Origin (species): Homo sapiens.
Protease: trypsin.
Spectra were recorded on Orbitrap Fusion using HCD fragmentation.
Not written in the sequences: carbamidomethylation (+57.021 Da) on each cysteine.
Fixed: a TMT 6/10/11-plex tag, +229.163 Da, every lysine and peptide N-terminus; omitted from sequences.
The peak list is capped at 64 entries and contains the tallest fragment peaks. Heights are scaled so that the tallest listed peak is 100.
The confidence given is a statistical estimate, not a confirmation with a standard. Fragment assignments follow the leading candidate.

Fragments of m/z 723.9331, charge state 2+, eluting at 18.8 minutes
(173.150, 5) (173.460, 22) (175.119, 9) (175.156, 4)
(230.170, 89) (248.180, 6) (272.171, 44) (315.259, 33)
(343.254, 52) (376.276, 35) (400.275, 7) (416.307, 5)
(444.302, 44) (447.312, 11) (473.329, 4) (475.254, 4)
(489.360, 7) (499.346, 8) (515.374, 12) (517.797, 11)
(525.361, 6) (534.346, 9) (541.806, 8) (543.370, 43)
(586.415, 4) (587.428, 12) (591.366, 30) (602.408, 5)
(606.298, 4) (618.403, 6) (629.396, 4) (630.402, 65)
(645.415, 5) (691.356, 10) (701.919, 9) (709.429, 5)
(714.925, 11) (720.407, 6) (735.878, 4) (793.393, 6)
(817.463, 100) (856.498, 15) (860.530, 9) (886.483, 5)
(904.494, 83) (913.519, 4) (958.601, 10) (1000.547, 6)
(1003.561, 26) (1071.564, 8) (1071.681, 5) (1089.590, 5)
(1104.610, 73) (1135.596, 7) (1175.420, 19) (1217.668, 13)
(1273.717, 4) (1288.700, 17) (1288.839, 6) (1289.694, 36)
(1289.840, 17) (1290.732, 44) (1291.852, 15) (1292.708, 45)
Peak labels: y(1) at 376.276; y(2) at 447.312; y(3) at 534.346; y(4) at 591.366; y(5) at 720.407; y(6) at 817.463; y(7) at 904.494; y(8) at 1003.561; y(9) at 1104.610; b(1) at 343.254; b(2) at 444.302; b(3) at 543.370; b(4) at 630.402; b(6) at 856.498; b(7) at 913.519; b(8) at 1000.547; y(7)-H2O at 886.483; b(3)-H2O at 525.361; a(1) at 315.259; a(2) at 416.307; a(3) at 515.374; a(4) at 602.408; precursor-H2O^2+ at 714.925; whole tag at 230.170
Rank 1: ITVSPEGSAK - 99%
Modified residues: only the fixed ones; Elemental formula: C58[13C]8H113N13[15N]2O20; Calculated mass: 1445.8495 Da; Bond coverage: 9 of 9; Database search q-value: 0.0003; Source protein: Cilia- and flagella-associated protein 70 (CFAP70, Q5T0N1); Location: 48-57; Precursor neutral mass: 1445.852 Da; Residues the ladder does not order: none